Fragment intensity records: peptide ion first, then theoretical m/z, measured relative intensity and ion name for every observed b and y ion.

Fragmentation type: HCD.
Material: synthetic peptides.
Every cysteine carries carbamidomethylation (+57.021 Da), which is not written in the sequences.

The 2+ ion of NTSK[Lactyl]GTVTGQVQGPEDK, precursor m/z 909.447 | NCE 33
147.113 → 164 = y1
216.098 → 454 = b2
262.140 → 230 = y2
488.235 → 278 = y4
545.257 → 1000 = y5
673.315 → 282 = y6
772.384 → 339 = y7
957.464 → 493 = y9
1058.511 → 787 = y10
1157.580 → 307 = y11
1258.627 → 279 = y12
1315.649 → 626 = y13
1330.660 → 164 = b13
1515.765 → 164 = y14

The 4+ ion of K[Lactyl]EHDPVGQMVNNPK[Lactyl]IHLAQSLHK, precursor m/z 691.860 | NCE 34
147.113 → 517 = y1
266.161 → 132 = y7+++
284.172 → 213 = y2
340.156 → 173 = b5++
389.690 → 125 = b6++
397.256 → 74 = y3
416.247 → 86 = y10+++
467.225 → 94 = b3
467.267 → 62 = y8++
482.230 → 444 = b8++
484.288 → 103 = y4
523.809 → 55 = y9++
547.750 → 115 = b9++
582.252 → 752 = b4
612.346 → 71 = y5
623.867 → 89 = y10++
672.393 → 1000 = y11++
679.305 → 267 = b5
683.383 → 273 = y6
729.415 → 224 = y12++
778.373 → 533 = b6
786.436 → 577 = y13++
796.468 → 277 = y7
835.394 → 410 = b7
835.970 → 349 = y14++
901.491 → 259 = y15++
933.526 → 867 = y8
963.453 → 991 = b8
994.031 → 166 = y17++
1043.565 → 177 = y18++
1046.611 → 234 = y9
1094.494 → 395 = b9
1246.727 → 73 = y10
1343.779 → 204 = y11

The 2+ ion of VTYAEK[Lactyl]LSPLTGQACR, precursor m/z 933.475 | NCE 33
175.119 → 1000 = y1
201.123 → 453 = b2
364.187 → 397 = b3
435.224 → 352 = b4
564.266 → 475 = b5
591.267 → 107 = y5
764.383 → 360 = b6

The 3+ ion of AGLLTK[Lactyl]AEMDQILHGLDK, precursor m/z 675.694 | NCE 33
129.066 → 123 = b2
147.113 → 317 = y1
242.150 → 1000 = b3
262.140 → 214 = y2
285.156 → 74 = y5++
355.234 → 106 = b4
375.224 → 91 = y3
432.245 → 604 = y4
462.269 → 95 = y8++
569.304 → 790 = y5
585.303 → 140 = y10++
649.824 → 78 = y11++
682.388 → 554 = y6
685.343 → 383 = y12++
785.401 → 405 = y13++
795.472 → 263 = y7
835.925 → 564 = y14++
892.467 → 313 = y15++
923.531 → 236 = y8
1038.558 → 512 = y9
1102.545 → 89 = b10
1169.598 → 495 = y10
1298.641 → 589 = y11
1369.678 → 839 = y12